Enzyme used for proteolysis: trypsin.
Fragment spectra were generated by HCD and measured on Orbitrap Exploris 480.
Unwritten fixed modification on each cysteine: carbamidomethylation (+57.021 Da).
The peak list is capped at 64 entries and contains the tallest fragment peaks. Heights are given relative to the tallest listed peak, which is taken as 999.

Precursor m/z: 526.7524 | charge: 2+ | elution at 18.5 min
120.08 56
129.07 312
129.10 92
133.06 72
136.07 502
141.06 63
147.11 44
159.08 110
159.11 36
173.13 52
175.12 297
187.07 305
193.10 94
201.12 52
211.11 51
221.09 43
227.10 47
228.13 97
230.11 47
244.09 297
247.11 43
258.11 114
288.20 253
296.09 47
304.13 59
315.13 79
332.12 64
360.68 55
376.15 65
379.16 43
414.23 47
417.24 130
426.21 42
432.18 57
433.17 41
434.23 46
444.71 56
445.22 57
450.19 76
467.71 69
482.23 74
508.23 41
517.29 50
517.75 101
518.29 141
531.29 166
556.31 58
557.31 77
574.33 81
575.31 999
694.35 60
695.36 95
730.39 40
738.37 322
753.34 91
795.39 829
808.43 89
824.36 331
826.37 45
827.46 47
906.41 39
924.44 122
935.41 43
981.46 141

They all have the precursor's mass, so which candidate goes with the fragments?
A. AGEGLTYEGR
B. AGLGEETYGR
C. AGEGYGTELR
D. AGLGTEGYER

It's C: AGEGYGTELR. How many b and y ions match? 8 for A, 4 for B, 12 for C and 4 for D.

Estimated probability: 0.99
Peak identities:
  175.12 y1
  288.20 y2
  417.24 y3
  518.29 y4
  575.31 y5
  738.37 y6
  795.39 y7
  924.44 y8
  981.46 y9
  129.07 b2
  258.11 b3
  315.13 b4
  360.68 y6-H2O 2+
  482.23 y9-H2O 2+
  230.11 a3
  141.06 GT-H2O internal
  159.08 GT internal
  187.07 GE internal
  193.10 GY-CO internal
  221.09 GY internal
  244.09 GEG internal
  379.16 GYGT internal
  136.07 Y immonium